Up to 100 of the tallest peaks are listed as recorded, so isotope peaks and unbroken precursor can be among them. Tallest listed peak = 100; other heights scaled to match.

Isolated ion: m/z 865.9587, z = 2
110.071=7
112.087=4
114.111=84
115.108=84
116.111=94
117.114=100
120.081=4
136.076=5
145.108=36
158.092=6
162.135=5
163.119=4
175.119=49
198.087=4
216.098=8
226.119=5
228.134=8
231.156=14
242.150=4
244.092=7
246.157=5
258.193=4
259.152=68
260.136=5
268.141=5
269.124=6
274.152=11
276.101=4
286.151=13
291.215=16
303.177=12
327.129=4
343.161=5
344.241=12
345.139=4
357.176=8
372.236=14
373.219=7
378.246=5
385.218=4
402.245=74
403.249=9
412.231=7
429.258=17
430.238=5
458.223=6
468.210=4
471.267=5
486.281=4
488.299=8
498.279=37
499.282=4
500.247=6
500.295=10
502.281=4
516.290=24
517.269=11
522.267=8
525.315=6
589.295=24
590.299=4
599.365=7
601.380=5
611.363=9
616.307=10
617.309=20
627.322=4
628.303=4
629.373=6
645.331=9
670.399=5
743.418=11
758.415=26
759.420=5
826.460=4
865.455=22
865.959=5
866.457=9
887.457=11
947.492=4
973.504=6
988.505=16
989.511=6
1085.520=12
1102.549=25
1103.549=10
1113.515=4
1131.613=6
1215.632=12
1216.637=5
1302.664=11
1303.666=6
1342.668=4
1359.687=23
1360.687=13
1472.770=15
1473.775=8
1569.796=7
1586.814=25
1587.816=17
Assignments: 175.12 y1 +R | 303.18 y2 +Q | 402.25 y3 +V | 517.27 y4 +D | 645.33 y5 +Q | 758.42 y6 +L | 887.46 y7 +E | 988.51 y8 +T | 1102.55 y9 +N | 1215.63 y10 +I | 1302.66 y11 +S | 1359.69 y12 +G | 1472.77 y13 +L | 259.15 b1 +(itraq4)-N | 372.24 b2 +L | 429.26 b3 +G | 516.29 b4 +S | 629.37 b5 +I | 743.42 b6 +N | 973.50 b8 +TE | 158.09 y1-17 | 286.15 y2-17 | 385.22 y3-17 | 500.25 y4-17 | 627.32 y5-18 | 628.30 y5-17 | 1085.52 y9-17 | 1342.67 y12-17 | 412.23 b3-17 | 498.28 b4-18 | 611.36 b5-18 | 826.46 b7-18 | 231.16 a1 | 344.24 a2 | 601.38 a5 | 865.96 precursor^2 | 198.09 NT-18 internal | 216.10 NT internal | 228.13 IN internal | 242.15 LQ internal | 244.09 QD internal | 327.13 NTE-18 internal | 343.16 QDV internal | 345.14 NTE internal | 357.18 LQD internal | 458.22 INTE internal | 112.09 Imm-R-17 | 145.11 cleaved tag | 114.11 reporter ion | 115.11 reporter ion | 116.11 reporter ion | 117.11 reporter ion | 403.25 y3 iso1 | 499.28 b4-18 iso1 | 759.42 y6 iso1 | 866.46 precursor^2 iso1 | 989.51 y8 iso1 | 1103.55 y9 iso1 | 1216.64 y10 iso1 | 1303.67 y11 iso1 | 1360.69 y12 iso1 | 1473.78 y13 iso1
Best candidate: (itraq4)-NLGSINTELQDVQR (confidence 99%)
Mods: an iTRAQ 4-plex tag on the N-terminus
Formula: C69[13C]3H123N22[15N]O26
Calculated monoisotopic mass: 1729.9081 Da
Bond coverage: 13 of 13
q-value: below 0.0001
Protein: Vesicle-trafficking protein SEC22b (Sec22b, O08547)
Residues: 134-147
Species: Mus musculus
Precursor neutral mass: 1729.903 Da
Order not shown by the fragments: none

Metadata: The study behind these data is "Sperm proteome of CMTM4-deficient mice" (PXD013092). Organism of origin: Mus musculus. Sample conditions: material: sperm; itraq mix: Cmtm4 knockout and wild type. Proteins were subjected to digestion with trypsin. The experiment used Q Exactive as its mass spectrometer.